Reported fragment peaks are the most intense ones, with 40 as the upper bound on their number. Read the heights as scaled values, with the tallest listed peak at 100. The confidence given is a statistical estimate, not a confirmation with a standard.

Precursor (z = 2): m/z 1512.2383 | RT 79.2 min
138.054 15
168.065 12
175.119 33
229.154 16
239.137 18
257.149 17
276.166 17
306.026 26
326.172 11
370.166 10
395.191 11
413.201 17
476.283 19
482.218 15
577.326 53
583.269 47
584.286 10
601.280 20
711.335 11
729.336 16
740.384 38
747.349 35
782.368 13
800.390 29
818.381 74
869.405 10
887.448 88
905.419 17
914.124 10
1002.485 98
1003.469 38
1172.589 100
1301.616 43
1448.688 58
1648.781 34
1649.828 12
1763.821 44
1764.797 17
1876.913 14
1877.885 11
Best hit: (+42.01)-TLSSSTQASLEIDSLFEGIDFYTSITR [0.90]
Molecular formula: C133H207N31O49
Calculated mass: 3022.4659 Da
Mass error: -1.3 ppm
Intensity explained: 80%
Bonds covered: 18 of 26
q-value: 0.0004
From protein: Heat shock 70 kDa protein 1A (HSPA1A, P0DMV8)
Protein positions: 273-299
Organism: Homo sapiens
Precursor neutral mass: 3022.462 Da
Order not fixed by the main ion series: T1-L2, S3-Q7, S14-L15, G18-I19, S24-I25
Peak identities: y1 = 175.119; a2 = 229.154; b2-18 = 239.137; b2 = 257.149; y2 = 276.166; b3-18 = 326.172; b4-18 = 413.201; y4 = 476.283; y5 = 577.326; b6-18 = 601.280; b7-18 = 729.336; y6 = 740.384; b7 = 747.349; b8-18 = 800.390; b8 = 818.381; y7 = 887.448; b9 = 905.419; y8 = 1002.485; y17(2+) = 1003.469; y10 = 1172.589; y11 = 1301.616; y12 = 1448.688; y14 = 1648.781; y15 = 1763.821; y16 = 1876.913

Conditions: Sample: Homo sapiens. The sample was digested using trypsin. Measurements were performed with Q Exactive HF as the instrument.